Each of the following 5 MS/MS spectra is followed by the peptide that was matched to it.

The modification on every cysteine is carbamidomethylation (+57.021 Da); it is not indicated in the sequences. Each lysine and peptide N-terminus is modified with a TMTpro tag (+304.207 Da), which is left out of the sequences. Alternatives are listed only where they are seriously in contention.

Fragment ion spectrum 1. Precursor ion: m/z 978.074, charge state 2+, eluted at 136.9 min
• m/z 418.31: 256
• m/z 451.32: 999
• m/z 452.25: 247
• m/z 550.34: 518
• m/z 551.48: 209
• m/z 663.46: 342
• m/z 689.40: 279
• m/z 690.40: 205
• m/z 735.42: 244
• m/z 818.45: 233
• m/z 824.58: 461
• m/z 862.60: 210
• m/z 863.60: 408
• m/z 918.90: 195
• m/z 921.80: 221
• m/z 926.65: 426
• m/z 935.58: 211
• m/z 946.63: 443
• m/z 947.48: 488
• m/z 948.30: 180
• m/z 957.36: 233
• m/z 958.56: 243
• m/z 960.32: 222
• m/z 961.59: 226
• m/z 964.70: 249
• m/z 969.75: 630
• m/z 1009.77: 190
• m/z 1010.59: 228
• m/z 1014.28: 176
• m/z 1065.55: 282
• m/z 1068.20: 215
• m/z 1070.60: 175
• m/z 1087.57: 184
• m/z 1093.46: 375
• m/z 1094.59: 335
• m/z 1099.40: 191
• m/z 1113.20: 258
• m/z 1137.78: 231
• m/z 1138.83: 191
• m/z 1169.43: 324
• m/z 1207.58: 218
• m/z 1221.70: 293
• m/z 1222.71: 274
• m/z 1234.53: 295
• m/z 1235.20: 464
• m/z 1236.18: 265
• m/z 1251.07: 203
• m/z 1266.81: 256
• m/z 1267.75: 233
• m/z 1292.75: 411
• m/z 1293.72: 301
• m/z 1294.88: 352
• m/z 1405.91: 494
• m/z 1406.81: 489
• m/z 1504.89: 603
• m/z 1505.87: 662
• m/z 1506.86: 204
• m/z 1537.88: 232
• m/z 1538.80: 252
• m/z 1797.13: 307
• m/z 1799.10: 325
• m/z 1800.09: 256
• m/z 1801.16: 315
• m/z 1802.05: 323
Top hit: LAAEEQFQALVK
Match confidence: 0.99
PTMs: only the fixed ones
Share of listed intensity explained: 46%
Bond coverage: 9 of 11
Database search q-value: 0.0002
Measured neutral mass: 1954.133 Da
Annotation:
• m/z 418.31: 256 <b1>
• m/z 451.32: 999 <y1>
• m/z 452.25: 247 <y1 M+1>
• m/z 550.34: 518 <y2>
• m/z 551.48: 209 <y2 M+1>
• m/z 663.46: 342 <y3>
• m/z 689.40: 279 <b4>
• m/z 690.40: 205 <none>
• m/z 735.42: 244 <none>
• m/z 818.45: 233 <b5>
• m/z 824.58: 461 <none>
• m/z 862.60: 210 <y5>
• m/z 863.60: 408 <none>
• m/z 918.90: 195 <none>
• m/z 921.80: 221 <none>
• m/z 926.65: 426 <none>
• m/z 935.58: 211 <none>
• m/z 946.63: 443 <b6>
• m/z 947.48: 488 <none>
• m/z 948.30: 180 <none>
• m/z 957.36: 233 <none>
• m/z 958.56: 243 <none>
• m/z 960.32: 222 <none>
• m/z 961.59: 226 <none>
• m/z 964.70: 249 <none>
• m/z 969.75: 630 <none>
• m/z 1009.77: 190 <y6>
• m/z 1010.59: 228 <none>
• m/z 1014.28: 176 <none>
• m/z 1065.55: 282 <none>
• m/z 1068.20: 215 <none>
• m/z 1070.60: 175 <none>
• m/z 1087.57: 184 <none>
• m/z 1093.46: 375 <b7>
• m/z 1094.59: 335 <none>
• m/z 1099.40: 191 <none>
• m/z 1113.20: 258 <none>
• m/z 1137.78: 231 <y7>
• m/z 1138.83: 191 <y7 M+1>
• m/z 1169.43: 324 <none>
• m/z 1207.58: 218 <none>
• m/z 1221.70: 293 <b8>
• m/z 1222.71: 274 <b8 M+1>
• m/z 1234.53: 295 <none>
• m/z 1235.20: 464 <none>
• m/z 1236.18: 265 <none>
• m/z 1251.07: 203 <none>
• m/z 1266.81: 256 <y8>
• m/z 1267.75: 233 <y8 M+1>
• m/z 1292.75: 411 <b9>
• m/z 1293.72: 301 <b9 M+1>
• m/z 1294.88: 352 <none>
• m/z 1405.91: 494 <b10>
• m/z 1406.81: 489 <b10 M+1>
• m/z 1504.89: 603 <b11>
• m/z 1505.87: 662 <b11 M+1>
• m/z 1506.86: 204 <none>
• m/z 1537.88: 232 <y11>
• m/z 1538.80: 252 <y11 M+1>
• m/z 1797.13: 307 <none>
• m/z 1799.10: 325 <none>
• m/z 1800.09: 256 <none>
• m/z 1801.16: 315 <none>
• m/z 1802.05: 323 <none>

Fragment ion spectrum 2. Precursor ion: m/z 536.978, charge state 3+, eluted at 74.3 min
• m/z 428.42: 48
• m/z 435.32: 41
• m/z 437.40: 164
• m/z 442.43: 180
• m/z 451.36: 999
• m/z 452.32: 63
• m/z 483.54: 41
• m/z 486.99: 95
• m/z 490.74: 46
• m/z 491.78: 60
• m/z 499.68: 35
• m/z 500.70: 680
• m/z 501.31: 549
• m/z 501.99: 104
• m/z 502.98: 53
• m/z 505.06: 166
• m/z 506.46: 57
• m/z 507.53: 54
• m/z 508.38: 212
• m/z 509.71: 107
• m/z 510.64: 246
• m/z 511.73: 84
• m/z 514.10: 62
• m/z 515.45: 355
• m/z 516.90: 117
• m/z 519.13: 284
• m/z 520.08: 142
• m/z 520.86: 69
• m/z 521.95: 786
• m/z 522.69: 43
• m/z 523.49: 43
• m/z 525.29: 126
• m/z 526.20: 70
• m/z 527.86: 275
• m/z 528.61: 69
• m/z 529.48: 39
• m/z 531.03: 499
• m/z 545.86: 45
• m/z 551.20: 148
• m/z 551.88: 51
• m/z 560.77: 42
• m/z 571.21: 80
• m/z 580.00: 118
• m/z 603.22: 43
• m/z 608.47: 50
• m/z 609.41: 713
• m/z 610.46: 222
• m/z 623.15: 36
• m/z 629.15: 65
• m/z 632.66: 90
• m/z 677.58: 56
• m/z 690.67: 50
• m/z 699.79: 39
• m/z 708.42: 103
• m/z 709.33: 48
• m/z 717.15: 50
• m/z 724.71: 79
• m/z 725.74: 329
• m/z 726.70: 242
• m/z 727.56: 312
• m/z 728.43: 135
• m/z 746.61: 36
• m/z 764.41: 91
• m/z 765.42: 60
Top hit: VDGTSHVTGK
Match confidence: 0.99
PTMs: only the fixed ones
Share of listed intensity explained: 38%
Bond coverage: 5 of 9
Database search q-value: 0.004
Measured neutral mass: 1607.912 Da
Annotation:
• m/z 428.42: 48 <none>
• m/z 435.32: 41 <none>
• m/z 437.40: 164 <none>
• m/z 442.43: 180 <b6-18^2+>
• m/z 451.36: 999 <y1>
• m/z 452.32: 63 <y1 M+1>
• m/z 483.54: 41 <none>
• m/z 486.99: 95 <none>
• m/z 490.74: 46 <none>
• m/z 491.78: 60 <none>
• m/z 499.68: 35 <none>
• m/z 500.70: 680 <b7^2+>
• m/z 501.31: 549 <none>
• m/z 501.99: 104 <none>
• m/z 502.98: 53 <none>
• m/z 505.06: 166 <none>
• m/z 506.46: 57 <none>
• m/z 507.53: 54 <none>
• m/z 508.38: 212 <y2>
• m/z 509.71: 107 <none>
• m/z 510.64: 246 <none>
• m/z 511.73: 84 <none>
• m/z 514.10: 62 <none>
• m/z 515.45: 355 <none>
• m/z 516.90: 117 <none>
• m/z 519.13: 284 <none>
• m/z 520.08: 142 <none>
• m/z 520.86: 69 <none>
• m/z 521.95: 786 <none>
• m/z 522.69: 43 <none>
• m/z 523.49: 43 <none>
• m/z 525.29: 126 <none>
• m/z 526.20: 70 <none>
• m/z 527.86: 275 <none>
• m/z 528.61: 69 <none>
• m/z 529.48: 39 <none>
• m/z 531.03: 499 <prec-18^3+>
• m/z 545.86: 45 <none>
• m/z 551.20: 148 <none>
• m/z 551.88: 51 <none>
• m/z 560.77: 42 <none>
• m/z 571.21: 80 <none>
• m/z 580.00: 118 <b9^2+>
• m/z 603.22: 43 <none>
• m/z 608.47: 50 <none>
• m/z 609.41: 713 <y3>
• m/z 610.46: 222 <y3 M+1>
• m/z 623.15: 36 <none>
• m/z 629.15: 65 <none>
• m/z 632.66: 90 <none>
• m/z 677.58: 56 <none>
• m/z 690.67: 50 <none>
• m/z 699.79: 39 <none>
• m/z 708.42: 103 <y4>
• m/z 709.33: 48 <y4 M+1>
• m/z 717.15: 50 <none>
• m/z 724.71: 79 <none>
• m/z 725.74: 329 <none>
• m/z 726.70: 242 <none>
• m/z 727.56: 312 <none>
• m/z 728.43: 135 <none>
• m/z 746.61: 36 <none>
• m/z 764.41: 91 <b5>
• m/z 765.42: 60 <none>

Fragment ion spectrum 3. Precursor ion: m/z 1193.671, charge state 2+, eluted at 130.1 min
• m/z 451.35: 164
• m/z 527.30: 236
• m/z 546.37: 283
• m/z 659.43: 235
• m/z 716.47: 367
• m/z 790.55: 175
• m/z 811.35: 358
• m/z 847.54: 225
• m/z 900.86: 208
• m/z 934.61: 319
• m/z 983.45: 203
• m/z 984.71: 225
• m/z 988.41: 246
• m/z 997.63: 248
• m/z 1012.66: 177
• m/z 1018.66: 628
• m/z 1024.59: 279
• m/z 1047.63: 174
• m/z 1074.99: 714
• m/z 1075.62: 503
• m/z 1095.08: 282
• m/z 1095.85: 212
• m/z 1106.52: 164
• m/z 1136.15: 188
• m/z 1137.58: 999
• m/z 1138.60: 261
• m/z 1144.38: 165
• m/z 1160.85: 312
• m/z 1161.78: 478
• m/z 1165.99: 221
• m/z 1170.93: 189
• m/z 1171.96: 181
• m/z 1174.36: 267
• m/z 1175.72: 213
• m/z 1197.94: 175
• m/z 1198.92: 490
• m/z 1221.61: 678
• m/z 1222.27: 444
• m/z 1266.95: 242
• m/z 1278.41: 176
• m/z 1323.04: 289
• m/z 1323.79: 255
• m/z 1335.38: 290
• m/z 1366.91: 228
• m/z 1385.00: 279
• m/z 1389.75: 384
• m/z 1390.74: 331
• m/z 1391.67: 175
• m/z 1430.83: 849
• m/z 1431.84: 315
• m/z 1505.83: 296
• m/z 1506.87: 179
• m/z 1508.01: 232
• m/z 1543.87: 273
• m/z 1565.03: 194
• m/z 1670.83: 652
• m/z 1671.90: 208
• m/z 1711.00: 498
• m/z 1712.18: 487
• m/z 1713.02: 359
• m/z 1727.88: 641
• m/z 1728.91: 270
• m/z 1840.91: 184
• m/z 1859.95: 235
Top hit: LQIGPPSPGEAQGPLLPSPAR
Match confidence: 0.90
PTMs: only the fixed ones
Share of listed intensity explained: 22%
Bond coverage: 6 of 20
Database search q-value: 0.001
Measured neutral mass: 2385.327 Da
Annotation:
• m/z 451.35: 164 <none>
• m/z 527.30: 236 <y5>
• m/z 546.37: 283 <b2>
• m/z 659.43: 235 <b3>
• m/z 716.47: 367 <b4>
• m/z 790.55: 175 <none>
• m/z 811.35: 358 <none>
• m/z 847.54: 225 <none>
• m/z 900.86: 208 <none>
• m/z 934.61: 319 <none>
• m/z 983.45: 203 <none>
• m/z 984.71: 225 <none>
• m/z 988.41: 246 <none>
• m/z 997.63: 248 <b7>
• m/z 1012.66: 177 <none>
• m/z 1018.66: 628 <none>
• m/z 1024.59: 279 <none>
• m/z 1047.63: 174 <none>
• m/z 1074.99: 714 <none>
• m/z 1075.62: 503 <none>
• m/z 1095.08: 282 <none>
• m/z 1095.85: 212 <none>
• m/z 1106.52: 164 <y11>
• m/z 1136.15: 188 <none>
• m/z 1137.58: 999 <none>
• m/z 1138.60: 261 <none>
• m/z 1144.38: 165 <none>
• m/z 1160.85: 312 <none>
• m/z 1161.78: 478 <none>
• m/z 1165.99: 221 <none>
• m/z 1170.93: 189 <none>
• m/z 1171.96: 181 <none>
• m/z 1174.36: 267 <none>
• m/z 1175.72: 213 <none>
• m/z 1197.94: 175 <none>
• m/z 1198.92: 490 <none>
• m/z 1221.61: 678 <none>
• m/z 1222.27: 444 <none>
• m/z 1266.95: 242 <none>
• m/z 1278.41: 176 <none>
• m/z 1323.04: 289 <none>
• m/z 1323.79: 255 <a11>
• m/z 1335.38: 290 <none>
• m/z 1366.91: 228 <none>
• m/z 1385.00: 279 <none>
• m/z 1389.75: 384 <y14>
• m/z 1390.74: 331 <y14 M+1>
• m/z 1391.67: 175 <none>
• m/z 1430.83: 849 <none>
• m/z 1431.84: 315 <none>
• m/z 1505.83: 296 <none>
• m/z 1506.87: 179 <none>
• m/z 1508.01: 232 <none>
• m/z 1543.87: 273 <none>
• m/z 1565.03: 194 <none>
• m/z 1670.83: 652 <y17>
• m/z 1671.90: 208 <y17 M+1>
• m/z 1711.00: 498 <none>
• m/z 1712.18: 487 <none>
• m/z 1713.02: 359 <none>
• m/z 1727.88: 641 <y18>
• m/z 1728.91: 270 <none>
• m/z 1840.91: 184 <y19>
• m/z 1859.95: 235 <b16>

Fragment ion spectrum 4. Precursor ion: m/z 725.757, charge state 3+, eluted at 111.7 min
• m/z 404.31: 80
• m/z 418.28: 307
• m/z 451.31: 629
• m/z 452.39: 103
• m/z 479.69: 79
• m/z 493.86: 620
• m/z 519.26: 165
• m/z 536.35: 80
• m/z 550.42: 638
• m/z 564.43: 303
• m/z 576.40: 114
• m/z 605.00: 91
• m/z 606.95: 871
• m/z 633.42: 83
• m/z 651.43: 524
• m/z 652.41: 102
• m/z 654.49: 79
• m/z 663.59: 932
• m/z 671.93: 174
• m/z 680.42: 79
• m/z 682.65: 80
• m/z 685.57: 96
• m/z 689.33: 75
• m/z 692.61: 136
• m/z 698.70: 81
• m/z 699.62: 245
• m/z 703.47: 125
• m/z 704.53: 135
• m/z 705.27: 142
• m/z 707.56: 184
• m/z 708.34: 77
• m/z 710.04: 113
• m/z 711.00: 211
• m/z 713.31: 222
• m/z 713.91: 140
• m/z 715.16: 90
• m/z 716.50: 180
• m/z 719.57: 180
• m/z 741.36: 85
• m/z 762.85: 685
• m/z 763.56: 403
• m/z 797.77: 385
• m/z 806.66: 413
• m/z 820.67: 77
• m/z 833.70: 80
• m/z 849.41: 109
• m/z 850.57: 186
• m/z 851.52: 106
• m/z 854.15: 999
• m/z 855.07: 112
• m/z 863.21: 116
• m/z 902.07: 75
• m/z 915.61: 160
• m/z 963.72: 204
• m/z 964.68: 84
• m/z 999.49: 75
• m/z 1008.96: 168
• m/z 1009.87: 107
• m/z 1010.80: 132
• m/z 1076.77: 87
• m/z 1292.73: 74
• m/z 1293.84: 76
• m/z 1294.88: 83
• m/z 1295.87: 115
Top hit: QAETDHLILQASLK
Match confidence: 0.99
PTMs: only the fixed ones
Share of listed intensity explained: 60%
Bond coverage: 9 of 13
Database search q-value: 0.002
Measured neutral mass: 2174.249 Da
Annotation:
• m/z 404.31: 80 <none>
• m/z 418.28: 307 <none>
• m/z 451.31: 629 <y1>
• m/z 452.39: 103 <y1 M+1>
• m/z 479.69: 79 <none>
• m/z 493.86: 620 <b6^2+>
• m/z 519.26: 165 <none>
• m/z 536.35: 80 <none>
• m/z 550.42: 638 <b7^2+>
• m/z 564.43: 303 <y2>
• m/z 576.40: 114 <none>
• m/z 605.00: 91 <none>
• m/z 606.95: 871 <b8^2+>
• m/z 633.42: 83 <b3>
• m/z 651.43: 524 <y3>
• m/z 652.41: 102 <y3 M+1>
• m/z 654.49: 79 <b9-18^2+>
• m/z 663.59: 932 <b9^2+>
• m/z 671.93: 174 <none>
• m/z 680.42: 79 <none>
• m/z 682.65: 80 <none>
• m/z 685.57: 96 <none>
• m/z 689.33: 75 <none>
• m/z 692.61: 136 <none>
• m/z 698.70: 81 <none>
• m/z 699.62: 245 <none>
• m/z 703.47: 125 <none>
• m/z 704.53: 135 <y4-18>
• m/z 705.27: 142 <none>
• m/z 707.56: 184 <none>
• m/z 708.34: 77 <none>
• m/z 710.04: 113 <none>
• m/z 711.00: 211 <none>
• m/z 713.31: 222 <none>
• m/z 713.91: 140 <none>
• m/z 715.16: 90 <none>
• m/z 716.50: 180 <b4-18>
• m/z 719.57: 180 <none>
• m/z 741.36: 85 <none>
• m/z 762.85: 685 <b11^2+>
• m/z 763.56: 403 <none>
• m/z 797.77: 385 <none>
• m/z 806.66: 413 <b12^2+>
• m/z 820.67: 77 <none>
• m/z 833.70: 80 <none>
• m/z 849.41: 109 <b5>
• m/z 850.57: 186 <y5>
• m/z 851.52: 106 <y5 M+1>
• m/z 854.15: 999 <b13-18^2+>
• m/z 855.07: 112 <none>
• m/z 863.21: 116 <b13^2+ or y13-18^2+>
• m/z 902.07: 75 <none>
• m/z 915.61: 160 <none>
• m/z 963.72: 204 <y6>
• m/z 964.68: 84 <y6 M+1>
• m/z 999.49: 75 <none>
• m/z 1008.96: 168 <none>
• m/z 1009.87: 107 <none>
• m/z 1010.80: 132 <none>
• m/z 1076.77: 87 <y7>
• m/z 1292.73: 74 <none>
• m/z 1293.84: 76 <none>
• m/z 1294.88: 83 <none>
• m/z 1295.87: 115 <none>

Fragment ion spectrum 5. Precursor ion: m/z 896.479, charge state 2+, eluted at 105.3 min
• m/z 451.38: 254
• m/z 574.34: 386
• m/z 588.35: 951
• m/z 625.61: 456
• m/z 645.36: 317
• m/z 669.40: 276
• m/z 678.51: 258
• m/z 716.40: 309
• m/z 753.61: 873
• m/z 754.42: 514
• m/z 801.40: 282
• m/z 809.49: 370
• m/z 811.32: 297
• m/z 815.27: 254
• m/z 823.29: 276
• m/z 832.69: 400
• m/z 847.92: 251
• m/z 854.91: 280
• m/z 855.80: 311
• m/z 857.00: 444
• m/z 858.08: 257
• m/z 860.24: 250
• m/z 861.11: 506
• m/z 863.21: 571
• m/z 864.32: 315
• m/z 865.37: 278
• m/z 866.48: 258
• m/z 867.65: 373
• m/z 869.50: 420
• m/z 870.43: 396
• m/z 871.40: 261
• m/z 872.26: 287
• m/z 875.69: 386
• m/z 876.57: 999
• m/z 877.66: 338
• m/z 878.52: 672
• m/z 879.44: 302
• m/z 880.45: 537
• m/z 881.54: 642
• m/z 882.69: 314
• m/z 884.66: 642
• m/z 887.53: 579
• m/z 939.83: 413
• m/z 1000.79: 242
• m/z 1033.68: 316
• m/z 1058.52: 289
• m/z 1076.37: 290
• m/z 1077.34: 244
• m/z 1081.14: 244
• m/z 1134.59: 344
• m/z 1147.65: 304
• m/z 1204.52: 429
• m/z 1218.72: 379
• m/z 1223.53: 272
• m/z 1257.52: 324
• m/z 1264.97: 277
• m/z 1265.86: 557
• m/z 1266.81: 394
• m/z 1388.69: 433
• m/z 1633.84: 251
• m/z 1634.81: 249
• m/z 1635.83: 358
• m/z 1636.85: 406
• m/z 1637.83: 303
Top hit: VMAQGSIGVAPGMNR
Match confidence: 0.99
PTMs: only the fixed ones
Share of listed intensity explained: 22%
Bond coverage: 7 of 14
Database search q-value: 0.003
Measured neutral mass: 1790.943 Da
Annotation:
• m/z 451.38: 254 <none>
• m/z 574.34: 386 <y5>
• m/z 588.35: 951 <b3-18>
• m/z 625.61: 456 <none>
• m/z 645.36: 317 <y6>
• m/z 669.40: 276 <none>
• m/z 678.51: 258 <none>
• m/z 716.40: 309 <b4-18>
• m/z 753.61: 873 <none>
• m/z 754.42: 514 <none>
• m/z 801.40: 282 <y8>
• m/z 809.49: 370 <none>
• m/z 811.32: 297 <none>
• m/z 815.27: 254 <none>
• m/z 823.29: 276 <none>
• m/z 832.69: 400 <none>
• m/z 847.92: 251 <none>
• m/z 854.91: 280 <none>
• m/z 855.80: 311 <none>
• m/z 857.00: 444 <none>
• m/z 858.08: 257 <none>
• m/z 860.24: 250 <none>
• m/z 861.11: 506 <none>
• m/z 863.21: 571 <none>
• m/z 864.32: 315 <none>
• m/z 865.37: 278 <none>
• m/z 866.48: 258 <none>
• m/z 867.65: 373 <none>
• m/z 869.50: 420 <none>
• m/z 870.43: 396 <none>
• m/z 871.40: 261 <none>
• m/z 872.26: 287 <none>
• m/z 875.69: 386 <none>
• m/z 876.57: 999 <none>
• m/z 877.66: 338 <none>
• m/z 878.52: 672 <b6>
• m/z 879.44: 302 <b6 M+1>
• m/z 880.45: 537 <none>
• m/z 881.54: 642 <none>
• m/z 882.69: 314 <none>
• m/z 884.66: 642 <none>
• m/z 887.53: 579 <prec-18^2+>
• m/z 939.83: 413 <none>
• m/z 1000.79: 242 <none>
• m/z 1033.68: 316 <none>
• m/z 1058.52: 289 <y11>
• m/z 1076.37: 290 <none>
• m/z 1077.34: 244 <none>
• m/z 1081.14: 244 <none>
• m/z 1134.59: 344 <none>
• m/z 1147.65: 304 <b9>
• m/z 1204.52: 429 <none>
• m/z 1218.72: 379 <b10>
• m/z 1223.53: 272 <none>
• m/z 1257.52: 324 <y13>
• m/z 1264.97: 277 <none>
• m/z 1265.86: 557 <none>
• m/z 1266.81: 394 <none>
• m/z 1388.69: 433 <y14>
• m/z 1633.84: 251 <none>
• m/z 1634.81: 249 <none>
• m/z 1635.83: 358 <none>
• m/z 1636.85: 406 <none>
• m/z 1637.83: 303 <none>

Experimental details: The sample derives from Homo sapiens. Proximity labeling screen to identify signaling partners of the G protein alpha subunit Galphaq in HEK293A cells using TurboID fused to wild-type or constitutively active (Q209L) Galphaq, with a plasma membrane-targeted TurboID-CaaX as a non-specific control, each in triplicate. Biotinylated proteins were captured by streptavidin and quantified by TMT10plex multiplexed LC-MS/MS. Sample details: strain: HEK293A; material: cells; extract: streptavidin pulldown of biotinylated proteins; multiplexed conditions: Galphaq(Q209L)-TurboID, Galphaq(wild type)-TurboID, TurboID-CaaX control. Proteins were proteolysed with trypsin. Setup: Orbitrap Fusion, CID. Fragment masses are of low resolution, good to about 0.5 m/z.